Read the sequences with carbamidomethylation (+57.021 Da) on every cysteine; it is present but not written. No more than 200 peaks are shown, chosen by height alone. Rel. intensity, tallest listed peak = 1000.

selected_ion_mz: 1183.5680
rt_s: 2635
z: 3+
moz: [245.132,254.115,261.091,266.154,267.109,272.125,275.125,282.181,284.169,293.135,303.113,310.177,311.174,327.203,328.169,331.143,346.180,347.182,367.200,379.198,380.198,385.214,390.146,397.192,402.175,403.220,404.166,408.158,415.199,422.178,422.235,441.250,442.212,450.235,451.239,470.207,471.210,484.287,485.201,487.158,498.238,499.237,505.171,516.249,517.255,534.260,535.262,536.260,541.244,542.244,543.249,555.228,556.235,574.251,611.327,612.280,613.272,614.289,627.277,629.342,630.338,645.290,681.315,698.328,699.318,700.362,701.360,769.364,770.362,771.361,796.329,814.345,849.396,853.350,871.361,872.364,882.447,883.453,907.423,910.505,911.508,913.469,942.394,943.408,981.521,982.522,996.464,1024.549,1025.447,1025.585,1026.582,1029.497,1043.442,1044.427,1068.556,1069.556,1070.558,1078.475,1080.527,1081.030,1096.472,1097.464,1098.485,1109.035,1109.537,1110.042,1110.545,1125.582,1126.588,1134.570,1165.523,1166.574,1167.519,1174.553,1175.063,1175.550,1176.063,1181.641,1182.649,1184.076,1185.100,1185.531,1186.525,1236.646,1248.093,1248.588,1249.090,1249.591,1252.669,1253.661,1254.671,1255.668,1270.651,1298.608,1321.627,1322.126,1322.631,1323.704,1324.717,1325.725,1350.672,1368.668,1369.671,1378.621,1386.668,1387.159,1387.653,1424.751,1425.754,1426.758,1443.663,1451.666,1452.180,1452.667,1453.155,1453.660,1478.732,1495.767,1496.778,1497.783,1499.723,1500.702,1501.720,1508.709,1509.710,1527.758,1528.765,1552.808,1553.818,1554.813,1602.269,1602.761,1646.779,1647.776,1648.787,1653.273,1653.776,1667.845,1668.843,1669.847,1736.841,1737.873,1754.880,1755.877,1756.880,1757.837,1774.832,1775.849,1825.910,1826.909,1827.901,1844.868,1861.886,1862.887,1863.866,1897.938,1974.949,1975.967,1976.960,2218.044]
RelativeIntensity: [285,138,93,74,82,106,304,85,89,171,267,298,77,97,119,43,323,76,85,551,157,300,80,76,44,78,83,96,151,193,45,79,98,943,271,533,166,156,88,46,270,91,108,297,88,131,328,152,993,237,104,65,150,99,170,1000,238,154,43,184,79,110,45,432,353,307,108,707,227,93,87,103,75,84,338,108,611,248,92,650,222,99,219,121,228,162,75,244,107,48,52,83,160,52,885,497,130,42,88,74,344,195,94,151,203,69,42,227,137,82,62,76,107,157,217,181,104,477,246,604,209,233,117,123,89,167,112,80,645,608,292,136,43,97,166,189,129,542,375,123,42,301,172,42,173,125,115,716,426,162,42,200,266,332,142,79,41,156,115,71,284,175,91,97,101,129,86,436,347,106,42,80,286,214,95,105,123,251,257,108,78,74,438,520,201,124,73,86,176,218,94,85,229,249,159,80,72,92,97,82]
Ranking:
  MITSTIMEFFMGGQLSQFMDQTNPLSEVTHK, probability 90%
Modifications: none; Formula: C155H242N38O49S4; Monoisotopic mass: 3547.6496 Da; Error: +9.2 ppm; Explained intensity: 25%; Bond coverage: 22 of 30; Source protein: Bifunctional DNA-directed RNA polymerase subunit beta-beta' (rpoBC, O25806); Precursor neutral mass: 3547.682 Da; Residues the ladder does not order: M1-I2, S4-T5, M7-E8, G13-Q14, D20-Q21, P24-L25, S26-E27, H30-K31
Matched peaks: 245.13 (b2+); 284.17 (y2+); 328.17 (b3-H2O+); 346.18 (b3+); 347.18 (b3+ iso1); 385.21 (y3+); 390.15 (internal MEF-H2O); 403.22 (internal ITST); 408.16 (internal MEF); 415.20 (b4-H2O+); 484.29 (y4+); 516.25 (b5-H2O+); 517.26 (b5-H2O+ iso1); 534.26 (b5+); 555.23 (internal MEFF); 629.34 (b6-H2O+); 700.36 (y6+); 701.36 (y6+ iso1); 907.42 (b8+); 910.51 (y8+); 911.51 (y8+ iso1); 1024.55 (y9+); 1080.53 (y19++); 1081.03 (y19++ iso1); 1109.04 (y20++); 1109.54 (y20++ iso1); 1110.04 (y20++ iso2); 1110.55 (y20++ iso3); 1125.58 (y10+); 1126.59 (y10+ iso1); 1174.55 (y21++); 1175.06 (y21++ iso1); 1236.65 (y11-NH3+); 1248.09 (y22++); 1248.59 (y22++ iso1); 1249.09 (y22++ iso2); 1249.59 (y22++ iso3); 1321.63 (y23++); 1322.13 (y23++ iso1); 1322.63 (y23++ iso2); 1350.67 (y12-H2O+); 1368.67 (y12+); 1369.67 (y12+ iso1); 1451.67 (y25++); 1452.18 (y25++ iso1); 1499.72 (y13+); 1602.27 (y28++); 1602.76 (y28++ iso1); 1646.78 (y14+); 1647.78 (y14+ iso1); 1648.79 (y14+ iso2); 1757.84 (y15-NH3+); 1774.83 (b16+); 1775.85 (b16+ iso1); 1844.87 (y16-NH3+); 1861.89 (y16+); 1862.89 (y16+ iso1); 1974.95 (y17+); 1975.97 (y17+ iso1); 1976.96 (y17+ iso2)

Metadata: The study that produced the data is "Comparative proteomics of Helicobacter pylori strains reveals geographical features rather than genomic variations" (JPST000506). Sample details: organism: Helicobacter pylori. Proteolysis: trypsin.